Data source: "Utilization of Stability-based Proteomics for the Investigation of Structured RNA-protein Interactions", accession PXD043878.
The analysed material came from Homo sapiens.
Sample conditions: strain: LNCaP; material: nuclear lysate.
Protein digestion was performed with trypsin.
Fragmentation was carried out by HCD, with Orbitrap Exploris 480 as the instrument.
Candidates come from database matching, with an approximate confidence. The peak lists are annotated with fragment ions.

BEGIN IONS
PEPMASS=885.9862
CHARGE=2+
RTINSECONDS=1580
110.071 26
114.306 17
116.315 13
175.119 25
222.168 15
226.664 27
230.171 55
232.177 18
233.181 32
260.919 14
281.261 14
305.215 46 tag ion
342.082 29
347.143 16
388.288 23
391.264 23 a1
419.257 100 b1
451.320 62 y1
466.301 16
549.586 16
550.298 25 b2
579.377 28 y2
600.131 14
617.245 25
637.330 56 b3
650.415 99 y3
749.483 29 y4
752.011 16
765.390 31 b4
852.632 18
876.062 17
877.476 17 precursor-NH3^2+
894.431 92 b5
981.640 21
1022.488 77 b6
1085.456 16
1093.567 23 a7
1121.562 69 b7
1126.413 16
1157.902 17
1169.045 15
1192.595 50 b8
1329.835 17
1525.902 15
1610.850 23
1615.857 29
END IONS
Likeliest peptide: (+304.21)-NMSQEQVAQK(+304.21)
Assignment confidence: 99%
Formula: C62[13C]14H129N17[15N]4O24S
Calculated monoisotopic mass: 1769.9591 Da
Precursor mass error: -0.7 ppm
Share of listed intensity explained: 57%
Bonds covered: 9 of 9
Source protein: Nondiscriminating glutamyl-tRNA synthetase EARS2, mitochondrial (EARS2, Q5JPH6)
Location: 169-178
Organism: Homo sapiens